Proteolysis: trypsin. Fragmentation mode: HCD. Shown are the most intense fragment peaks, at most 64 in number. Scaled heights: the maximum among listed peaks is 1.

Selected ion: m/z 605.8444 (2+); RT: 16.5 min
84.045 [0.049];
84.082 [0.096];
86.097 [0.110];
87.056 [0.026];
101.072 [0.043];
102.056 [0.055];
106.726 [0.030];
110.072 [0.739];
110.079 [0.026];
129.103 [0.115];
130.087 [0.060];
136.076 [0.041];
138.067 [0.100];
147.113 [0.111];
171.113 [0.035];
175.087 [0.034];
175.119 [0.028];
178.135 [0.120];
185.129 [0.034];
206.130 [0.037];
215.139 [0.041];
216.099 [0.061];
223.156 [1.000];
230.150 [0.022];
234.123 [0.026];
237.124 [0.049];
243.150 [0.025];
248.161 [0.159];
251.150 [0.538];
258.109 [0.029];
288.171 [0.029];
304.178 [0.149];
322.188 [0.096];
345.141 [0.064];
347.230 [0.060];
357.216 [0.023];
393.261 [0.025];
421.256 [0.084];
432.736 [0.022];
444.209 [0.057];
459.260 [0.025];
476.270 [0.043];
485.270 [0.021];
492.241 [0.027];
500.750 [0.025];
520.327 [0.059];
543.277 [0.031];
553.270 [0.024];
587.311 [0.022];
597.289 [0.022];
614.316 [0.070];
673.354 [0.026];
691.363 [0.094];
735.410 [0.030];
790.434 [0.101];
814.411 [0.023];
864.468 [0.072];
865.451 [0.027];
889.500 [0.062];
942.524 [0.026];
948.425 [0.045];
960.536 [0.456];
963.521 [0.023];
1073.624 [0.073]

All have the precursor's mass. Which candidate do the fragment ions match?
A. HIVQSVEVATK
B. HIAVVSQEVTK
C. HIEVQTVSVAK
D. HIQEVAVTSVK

Option B.

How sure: 99%
Peak identities: 147.113 (y1), 248.161 (y2), 347.230 (y3), 476.270 (y4), 691.363 (y6), 790.434 (y7), 889.500 (y8), 960.536 (y9), 1073.624 (y10), 251.150 (b2), 322.188 (b3), 421.256 (b4), 520.327 (b5), 304.178 (b6^2), 735.410 (b7), 864.468 (b8), 432.736 (b8^2), 963.521 (b9), 129.103 (y1-H2O), 130.087 (y1-NH3), 230.150 (y2-H2O), 587.311 (y5-NH3), 673.354 (y6-H2O), 942.524 (y9-H2O), 223.156 (a2), 393.261 (a4), 171.113 (int(AV)), 185.129 (int(IA)), 216.099 (int(SQ)), 258.109 (int(QE)), 345.141 (int(SQE)), 357.216 (int(AVVS)), 444.209 (int(VSQE)), 84.045 (imm(E-H2O)), 84.082 (imm(K-NH3)), 86.097 (imm(L/I)), 101.072 (imm(Q)), 102.056 (imm(E)), 110.072 (imm(H))